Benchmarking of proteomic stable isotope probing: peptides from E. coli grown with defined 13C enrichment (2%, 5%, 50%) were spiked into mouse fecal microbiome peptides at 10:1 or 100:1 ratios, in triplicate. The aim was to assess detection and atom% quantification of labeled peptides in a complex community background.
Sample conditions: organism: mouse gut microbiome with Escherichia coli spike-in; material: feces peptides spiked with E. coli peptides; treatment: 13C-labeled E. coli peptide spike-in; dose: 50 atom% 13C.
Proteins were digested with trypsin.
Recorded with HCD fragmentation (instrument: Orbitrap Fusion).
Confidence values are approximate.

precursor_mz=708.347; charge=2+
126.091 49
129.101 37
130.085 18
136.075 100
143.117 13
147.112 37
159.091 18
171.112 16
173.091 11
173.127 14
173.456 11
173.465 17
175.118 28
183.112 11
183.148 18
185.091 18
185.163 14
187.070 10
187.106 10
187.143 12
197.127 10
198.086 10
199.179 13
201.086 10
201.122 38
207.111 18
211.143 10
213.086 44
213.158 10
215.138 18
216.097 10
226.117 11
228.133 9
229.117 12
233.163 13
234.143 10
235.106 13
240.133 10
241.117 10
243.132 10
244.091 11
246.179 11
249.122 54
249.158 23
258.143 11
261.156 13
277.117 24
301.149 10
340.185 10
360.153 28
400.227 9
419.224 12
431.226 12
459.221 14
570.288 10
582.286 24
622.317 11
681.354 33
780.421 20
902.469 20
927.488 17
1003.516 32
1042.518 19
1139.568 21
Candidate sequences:
- FEPDFVVYNASK (99%)
Theoretical neutral mass: 1414.6769 Da | Backbone bonds with an ion: 9 of 11 | Specificity: one end was not made by the enzyme | Residues whose order the peaks leave open: F1-E2, N9-A10
What each peak is: [(129.101, "y1-H2O+"), (130.085, "y1-NH3+"), (136.075, "Imm-Y"), (147.112, "y1+"), (234.143, "y2+"), (249.122, "a2+"), (277.117, "b2+"), (360.153, "int. PDF"), (419.224, "y4+"), (459.221, "int. PDFV"), (570.288, "y10++"), (582.286, "y5+"), (681.354, "y6+"), (780.421, "y7+"), (927.488, "y8+"), (1042.518, "y9+"), (1139.568, "y10+")]